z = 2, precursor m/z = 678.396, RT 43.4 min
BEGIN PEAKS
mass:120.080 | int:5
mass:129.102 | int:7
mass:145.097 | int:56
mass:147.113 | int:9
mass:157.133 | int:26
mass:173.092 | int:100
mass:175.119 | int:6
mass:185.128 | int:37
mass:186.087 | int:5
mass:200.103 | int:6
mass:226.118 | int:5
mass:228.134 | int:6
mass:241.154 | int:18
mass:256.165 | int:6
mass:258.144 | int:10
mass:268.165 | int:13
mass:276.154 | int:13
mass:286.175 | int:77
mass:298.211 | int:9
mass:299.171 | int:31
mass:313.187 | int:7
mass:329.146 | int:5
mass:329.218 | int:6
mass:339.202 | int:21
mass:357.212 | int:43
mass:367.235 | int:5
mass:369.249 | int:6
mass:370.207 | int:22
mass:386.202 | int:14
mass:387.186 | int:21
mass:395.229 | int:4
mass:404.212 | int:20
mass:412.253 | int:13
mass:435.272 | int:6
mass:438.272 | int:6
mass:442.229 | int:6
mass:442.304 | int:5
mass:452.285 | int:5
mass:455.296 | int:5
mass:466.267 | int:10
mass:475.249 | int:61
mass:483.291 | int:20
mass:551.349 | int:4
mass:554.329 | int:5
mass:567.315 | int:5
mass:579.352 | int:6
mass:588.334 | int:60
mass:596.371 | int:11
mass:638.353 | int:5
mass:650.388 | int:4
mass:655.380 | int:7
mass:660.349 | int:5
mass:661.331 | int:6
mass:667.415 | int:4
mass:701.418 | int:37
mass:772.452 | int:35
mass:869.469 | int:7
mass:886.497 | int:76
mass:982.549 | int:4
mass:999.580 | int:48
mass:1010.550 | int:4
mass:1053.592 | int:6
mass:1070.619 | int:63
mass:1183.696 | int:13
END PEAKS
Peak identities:
ion	m/z
y1+	147.113
y2+	276.154
y3+	404.212
y4+	475.249
y5+	588.334
y6+	701.418
y7+	772.452
y8+	886.497
y9+	999.580
y10+	1070.619
y11+	1183.696
b2+	173.092
b3+	286.175
b4+	357.212
b7+	655.380
y1-H2O+	129.102
y2-H2O+	258.144
y3-H2O+	386.202
y3-NH3+	387.186
y8-NH3+	869.469
y9-NH3+	982.549
y10-NH3+	1053.592
b3-H2O+	268.165
b4-H2O+	339.202
b5-H2O+	452.285
b6-NH3+	567.315
b7-NH3+	638.353
a2+	145.097
a4+	329.218
internal AI-CO	157.133
internal AI	185.128
internal NA	186.087
internal AQ	200.103
internal LN	228.134
internal AIA	256.165
internal IAL	298.211
internal ALN	299.171
internal LAQ	313.187
internal AQE	329.146
internal AIAL	369.249
internal ALNA	370.207
internal IALN	412.253
internal LAQE	442.229
Putative peptide: TAIALNAILAQEK (confidence 99%)
Modified residues: none
Calculated monoisotopic mass: 1354.7820 Da
Explained intensity: 88%
Bond coverage: 11 of 12
Residues whose order the peaks leave open: T1-A2

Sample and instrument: The proteins were cleaved with trypsin. Instrument: Orbitrap Exploris 480, HCD.